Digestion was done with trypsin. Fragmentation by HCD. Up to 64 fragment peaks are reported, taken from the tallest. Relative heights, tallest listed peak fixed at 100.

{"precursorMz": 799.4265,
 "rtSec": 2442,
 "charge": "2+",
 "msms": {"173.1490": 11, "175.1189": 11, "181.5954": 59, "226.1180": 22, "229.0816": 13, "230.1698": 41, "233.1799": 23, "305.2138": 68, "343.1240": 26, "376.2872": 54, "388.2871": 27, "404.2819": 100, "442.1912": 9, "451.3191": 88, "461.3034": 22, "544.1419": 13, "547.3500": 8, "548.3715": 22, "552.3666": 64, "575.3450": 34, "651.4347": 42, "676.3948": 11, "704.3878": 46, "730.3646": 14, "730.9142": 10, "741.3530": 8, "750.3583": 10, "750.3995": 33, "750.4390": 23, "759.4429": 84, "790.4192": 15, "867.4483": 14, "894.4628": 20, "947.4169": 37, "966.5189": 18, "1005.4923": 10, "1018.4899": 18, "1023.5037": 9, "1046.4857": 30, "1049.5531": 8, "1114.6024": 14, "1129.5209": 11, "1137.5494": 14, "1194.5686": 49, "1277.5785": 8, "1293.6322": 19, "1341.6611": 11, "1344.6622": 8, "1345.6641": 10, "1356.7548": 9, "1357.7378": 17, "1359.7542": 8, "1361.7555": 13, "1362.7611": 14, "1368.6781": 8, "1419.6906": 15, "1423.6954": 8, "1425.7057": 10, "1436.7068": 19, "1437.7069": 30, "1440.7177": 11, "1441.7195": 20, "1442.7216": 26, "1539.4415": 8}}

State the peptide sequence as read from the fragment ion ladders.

At charge 2+, a precursor m/z of 799.4265 gives a neutral mass of 1596.838 Da.

y ladder, read from the C-terminal end, beginning with water plus a proton (19.018):
y1 451.3191: +432.3013 = K(+304.21)
y2 552.3666: +101.0475 = T
y3 651.4347: +99.0681 = V
y4 894.4628: +243.0281 = Y(+79.97)
y5 1023.5037: +129.0409 = E
y6 1137.5494: +114.0457 = N
y7 1194.5686: +57.0192 = G
What is left from the last y ion to MH+: 403.28 = V with the terminal +304.21

b series, N-terminal residue first, counted from a proton (1.007):
b1 404.2819: +403.2746 = V with the terminal +304.21
b2 461.3034: +57.0215 = G
b3 575.3450: +114.0416 = N
b4 704.3878: +129.0428 = E
b5 947.4169: +243.0291 = Y(+79.97)
b6 1046.4857: +99.0688 = V
Whole peptide (MH+, less water) minus the last b ion: 533.35 = perhaps K(+304.21) + T (order unknown)

We match the spectrum to [TMTpro]-VGNEY[Phospho]VTK[TMTpro], calculated mass 1596.841 Da.

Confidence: 0.99
Labelled peaks:
* 305.21 = whole tag
* 376.29 = a1
* 404.28 = b1
* 451.32 = y1
* 461.30 = b2
* 544.14 = internal-GNEY[Phospho]
* 547.35 = a3
* 552.37 = y2
* 575.35 = b3
* 651.43 = y3
* 676.39 = a4
* 704.39 = b4
* 750.44 = precursor-H3PO4++
* 790.42 = precursor-H2O++
* 894.46 = y4
* 947.42 = b5
* 1005.49 = y5-H2O
* 1018.49 = a6
* 1023.50 = y5
* 1046.49 = b6
* 1129.52 = b7-H2O
* 1137.55 = y6
* 1194.57 = y7